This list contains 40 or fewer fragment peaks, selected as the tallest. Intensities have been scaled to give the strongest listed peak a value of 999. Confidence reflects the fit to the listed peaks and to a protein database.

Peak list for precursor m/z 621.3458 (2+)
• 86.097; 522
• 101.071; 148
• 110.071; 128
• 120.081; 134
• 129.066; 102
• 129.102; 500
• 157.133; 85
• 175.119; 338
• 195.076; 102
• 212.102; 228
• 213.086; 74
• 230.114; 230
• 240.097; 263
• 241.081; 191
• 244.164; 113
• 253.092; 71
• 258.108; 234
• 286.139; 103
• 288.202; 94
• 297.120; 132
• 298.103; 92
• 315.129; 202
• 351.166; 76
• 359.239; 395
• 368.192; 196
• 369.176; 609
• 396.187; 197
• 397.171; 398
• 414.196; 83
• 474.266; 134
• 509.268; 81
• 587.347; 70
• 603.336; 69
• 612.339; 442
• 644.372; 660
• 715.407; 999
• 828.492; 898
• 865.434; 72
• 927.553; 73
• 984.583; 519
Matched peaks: {"y1 +R": 175.119, "y3 +LA": 359.239, "y4 +D": 474.266, "y5 +L": 587.347, "y6 +G": 644.372, "y7 +A": 715.407, "y8 +L": 828.492, "y9 +V": 927.553, "y10 +G": 984.583, "b2 +QE": 258.108, "b3 +G": 315.129, "b4 +V": 414.196, "b2-H2O": 240.097, "b2-NH3": 241.081, "b3-H2O": 297.120, "b3-NH3": 298.103, "b4-H2O": 396.187, "b4-NH3": 397.171, "b5-H2O": 509.268, "b9-H2O": 865.434, "a1": 101.071, "a2": 230.114, "prec-H2O++": 612.339, "internal AG": 129.066, "internal EGV": 286.139, "imm(L/I)": 86.097}
Matches: {"QEGVLAGLDLAR": "99%"}
Modifications: none
Calculated monoisotopic mass: 1240.6776 Da
Mass error: -0.4 ppm
Explained intensity: 75%
Backbone bonds with an ion: 9 of 11
Stretches of unproven order: Q1-E2, L10-A11

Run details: The peptides come from proteins digested with trypsin. Spectra were acquired on Q Exactive.